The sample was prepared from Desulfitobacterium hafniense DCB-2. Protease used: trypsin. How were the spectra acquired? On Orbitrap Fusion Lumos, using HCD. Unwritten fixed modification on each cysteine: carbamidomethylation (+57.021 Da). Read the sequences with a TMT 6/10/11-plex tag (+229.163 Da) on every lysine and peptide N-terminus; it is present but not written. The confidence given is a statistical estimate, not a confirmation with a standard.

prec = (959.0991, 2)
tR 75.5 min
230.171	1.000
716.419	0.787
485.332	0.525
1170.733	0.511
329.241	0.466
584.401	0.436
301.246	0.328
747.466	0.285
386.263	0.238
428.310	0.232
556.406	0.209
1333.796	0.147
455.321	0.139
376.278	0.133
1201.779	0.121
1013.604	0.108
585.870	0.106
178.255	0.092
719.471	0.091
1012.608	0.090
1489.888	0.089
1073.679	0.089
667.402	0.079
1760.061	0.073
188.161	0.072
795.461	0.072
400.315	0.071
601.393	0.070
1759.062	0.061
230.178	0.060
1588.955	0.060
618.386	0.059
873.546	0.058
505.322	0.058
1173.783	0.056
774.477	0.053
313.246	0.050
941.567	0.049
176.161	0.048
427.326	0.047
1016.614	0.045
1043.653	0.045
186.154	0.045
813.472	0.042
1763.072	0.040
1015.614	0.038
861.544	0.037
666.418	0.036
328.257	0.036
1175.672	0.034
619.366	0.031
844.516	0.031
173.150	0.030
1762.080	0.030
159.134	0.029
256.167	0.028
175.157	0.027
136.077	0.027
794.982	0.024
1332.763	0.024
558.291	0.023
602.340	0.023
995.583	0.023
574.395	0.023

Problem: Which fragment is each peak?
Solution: 376.278 is y1 | 505.322 is y2 | 619.366 is y3 | 716.419 is y4 | 1073.679 is y5 | 1170.733 is y6 | 585.870 is y6++ | 1333.796 is y7 | 667.402 is y7++ | 1489.888 is y9 | 1588.955 is y10 | 794.982 is y10++ | 329.241 is b1 | 428.310 is b2 | 485.332 is b3 | 584.401 is b4 | 747.466 is b5 | 844.516 is b6 | 1201.779 is b7 | 601.393 is b7++ | 602.340 is y3-NH3 | 301.246 is a1 | 400.315 is a2 | 556.406 is a4 | 719.471 is a5 | 1173.783 is a7 | 256.167 is int VGV | 427.326 is int PK-CO | 455.321 is int PK | 618.386 is int YPK | 666.418 is int PKPN | 795.461 is int PKPNE | 136.077 is Imm-Y | 230.171 is cleaved tag

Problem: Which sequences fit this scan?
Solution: VVGVYPKPNEK
Assignment confidence: confident, 99%
Could also be: none in contention

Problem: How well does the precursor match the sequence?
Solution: Calc. m/z 959.0925, error +6.9 ppm.

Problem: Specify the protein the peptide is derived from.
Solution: Transcription termination/antitermination protein NusA (nusA, B8FR09), residues 292 to 302.

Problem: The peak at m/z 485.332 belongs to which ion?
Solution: That peak, m/z 485.332, is b3: the first 3 residues (VVG), charge 1+.

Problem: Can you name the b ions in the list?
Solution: b1, b2, b3, b4, b5, b6 and b7.